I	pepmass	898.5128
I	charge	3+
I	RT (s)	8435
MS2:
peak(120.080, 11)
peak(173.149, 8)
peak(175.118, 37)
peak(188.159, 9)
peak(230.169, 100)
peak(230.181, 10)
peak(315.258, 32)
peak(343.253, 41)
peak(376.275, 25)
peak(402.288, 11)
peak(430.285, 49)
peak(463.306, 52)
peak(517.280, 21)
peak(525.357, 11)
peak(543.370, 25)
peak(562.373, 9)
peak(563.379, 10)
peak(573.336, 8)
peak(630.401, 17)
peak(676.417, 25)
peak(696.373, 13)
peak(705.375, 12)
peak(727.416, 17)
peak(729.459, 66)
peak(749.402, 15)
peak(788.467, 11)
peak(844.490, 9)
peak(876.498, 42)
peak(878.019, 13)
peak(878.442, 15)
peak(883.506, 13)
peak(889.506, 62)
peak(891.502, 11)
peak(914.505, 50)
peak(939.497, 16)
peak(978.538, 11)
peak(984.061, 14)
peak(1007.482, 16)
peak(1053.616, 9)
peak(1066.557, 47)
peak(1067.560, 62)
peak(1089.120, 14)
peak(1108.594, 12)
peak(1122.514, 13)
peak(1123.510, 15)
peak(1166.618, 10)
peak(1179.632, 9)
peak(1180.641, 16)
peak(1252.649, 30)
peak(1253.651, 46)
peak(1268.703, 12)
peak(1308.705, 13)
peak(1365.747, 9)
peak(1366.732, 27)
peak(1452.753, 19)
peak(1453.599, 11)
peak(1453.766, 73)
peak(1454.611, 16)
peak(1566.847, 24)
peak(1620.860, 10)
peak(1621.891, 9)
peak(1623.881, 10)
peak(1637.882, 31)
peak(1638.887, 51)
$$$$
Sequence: [TMT6plex]-TGEPIPDQLLK[TMT6plex]EPPFPLSTR
Match confidence: good
Formula: C118[13C]8H203N27[15N]2O35
Matched intensity: 25%
Bond coverage: 8 of 19
Stretches of unproven order: T1-E3, P4-I5, P6-D7, L10-E12, P13-F15, P16-T19
Assigned peaks: 120.080 = imm. F | 175.118 = y1 | 230.169 = whole tag | 517.280 = b3 | 573.336 = y5 | 727.416 = b5 | 878.019 = y13++ | 914.505 = y8 | 939.497 = b7 | 984.061 = y15++ | 1067.560 = b8 | 1089.120 = y17++ | 1180.641 = b9

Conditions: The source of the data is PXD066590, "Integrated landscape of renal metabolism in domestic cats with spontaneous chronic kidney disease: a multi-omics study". Sampled organism(s): Felis catus. Conditions of this sample: material: kidney cortex. The protein sample was treated with trypsin for digestion. Analysis was carried out on Orbitrap Fusion Lumos.